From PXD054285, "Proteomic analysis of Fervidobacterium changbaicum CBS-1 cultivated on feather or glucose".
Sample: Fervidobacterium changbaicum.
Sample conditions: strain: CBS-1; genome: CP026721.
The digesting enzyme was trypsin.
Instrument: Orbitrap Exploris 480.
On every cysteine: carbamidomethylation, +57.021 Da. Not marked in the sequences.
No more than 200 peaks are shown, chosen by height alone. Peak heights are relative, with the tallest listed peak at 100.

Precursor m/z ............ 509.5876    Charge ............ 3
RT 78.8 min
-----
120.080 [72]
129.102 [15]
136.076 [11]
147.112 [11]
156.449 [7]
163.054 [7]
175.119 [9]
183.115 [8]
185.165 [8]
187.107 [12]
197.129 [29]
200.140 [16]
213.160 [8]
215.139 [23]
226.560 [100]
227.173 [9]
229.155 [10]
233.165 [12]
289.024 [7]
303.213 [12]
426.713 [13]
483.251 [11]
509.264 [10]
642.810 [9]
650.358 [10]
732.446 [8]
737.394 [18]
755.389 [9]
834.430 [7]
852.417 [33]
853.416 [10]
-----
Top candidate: ELGDFIDSAFEKR
Reliability: near certain, 99%
Molecular formula: C68H103N17O23 | Calculated mass: 1525.7413 Da | Precursor error: -0.2 ppm | Explained intensity: 42% | Cleavages seen: 7 of 12 | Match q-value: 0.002 | Protein: Peptidase M3 (CBS1_07060, A0AAE5XCE6) | Species: Fervidobacterium changbaicum | Observed mass: 1525.741 Da | Order not shown by the fragments: E1-L2, G3-F5, A9-E11
Marked peaks: 120.080 [imm. F] | 175.119 [y1] | 215.139 [a2] | 303.213 [y2] | 426.713 [y7^2] | 483.251 [y8^2] | 642.810 [y11^2] | 650.358 [y5] | 737.394 [y6] | 852.417 [y7] | 853.416 [y7 M+1]